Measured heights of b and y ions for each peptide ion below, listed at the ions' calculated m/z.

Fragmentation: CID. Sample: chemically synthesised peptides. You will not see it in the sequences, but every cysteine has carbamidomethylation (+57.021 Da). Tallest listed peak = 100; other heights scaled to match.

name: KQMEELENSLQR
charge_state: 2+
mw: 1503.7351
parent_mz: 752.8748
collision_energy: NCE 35
masses: [257.161, 303.178, 373.693, 388.201, 416.262, 501.732, 503.294, 517.244, 601.790, 617.337, 624.798, 646.286, 688.827, 746.379, 759.371, 859.463, 888.413, 988.506, 1002.456, 1089.488, 1117.548, 1202.572, 1248.589, 1330.631, 1376.647]
heights: [5, 8, 1, 5, 10, 10, 24, 6, 2, 57, 2, 10, 11, 46, 3, 64, 18, 55, 5, 4, 53, 7, 100, 9, 31]
ion: ["b2", "y2", "y6^2", "b3", "y3", "b8^2", "y4", "b4", "b10^2", "y5", "y10^2", "b5", "y11^2", "y6", "b6", "y7", "b7", "y8", "b8", "b9", "y9", "b10", "y10", "b11", "y11"]

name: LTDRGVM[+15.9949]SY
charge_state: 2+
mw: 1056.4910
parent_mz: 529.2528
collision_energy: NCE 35
masses: [182.081, 330.166, 416.149, 438.716, 472.711, 486.267, 515.217, 543.289, 572.238, 642.357, 728.340, 789.392, 843.367, 876.424, 944.414]
heights: [13, 3, 35, 31, 4, 6, 1, 3, 4, 58, 5, 100, 23, 21, 6]
ion: ["y1", "b3", "y3", "b8^2", "y8^2", "b4", "y4", "b5", "y5", "b6", "y6", "b7", "y7", "b8", "y8"]

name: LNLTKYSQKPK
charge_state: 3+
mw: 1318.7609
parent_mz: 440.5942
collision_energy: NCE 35
masses: [228.134, 244.166, 294.179, 372.261, 375.711, 410.732, 490.282, 500.319, 538.809, 546.824, 570.361, 587.351, 603.846, 750.414]
heights: [2, 3, 4, 3, 5, 2, 2, 5, 21, 100, 2, 11, 66, 4]
ion: ["b2", "y2", "y5^2", "y3", "y6^2", "b7^2", "y8^2", "y4", "b9^2", "y9^2", "b5", "y5", "y10^2", "y6"]

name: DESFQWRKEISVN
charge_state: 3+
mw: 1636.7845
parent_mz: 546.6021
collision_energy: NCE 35
masses: [245.077, 332.109, 516.285, 580.315, 607.236, 653.849, 660.323, 689.383, 703.839, 753.373]
heights: [39, 4, 9, 13, 4, 22, 17, 61, 13, 100]
ion: ["b2", "b3", "y8^2", "y9^2", "b5", "y10^2", "b10^2", "y6", "b11^2", "b12^2"]

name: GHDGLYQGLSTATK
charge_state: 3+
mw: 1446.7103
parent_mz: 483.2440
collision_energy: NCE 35
masses: [147.113, 248.160, 310.684, 319.198, 322.145, 339.195, 386.175, 403.224, 414.685, 420.245, 471.227, 507.277, 514.743, 565.267, 600.786, 620.361, 643.283, 651.310, 677.383, 771.342, 805.441, 828.363]
heights: [1, 3, 6, 3, 13, 5, 77, 27, 16, 11, 100, 52, 9, 2, 6, 14, 27, 10, 91, 8, 4, 4]
ion: ["y1", "y2", "y6^2", "y3", "b6^2", "y7^2", "b7^2", "y8^2", "b8^2", "y4", "b9^2", "y5", "b10^2", "b11^2", "b12^2", "y6", "b6", "b13^2", "y7", "b7", "y8", "b8"]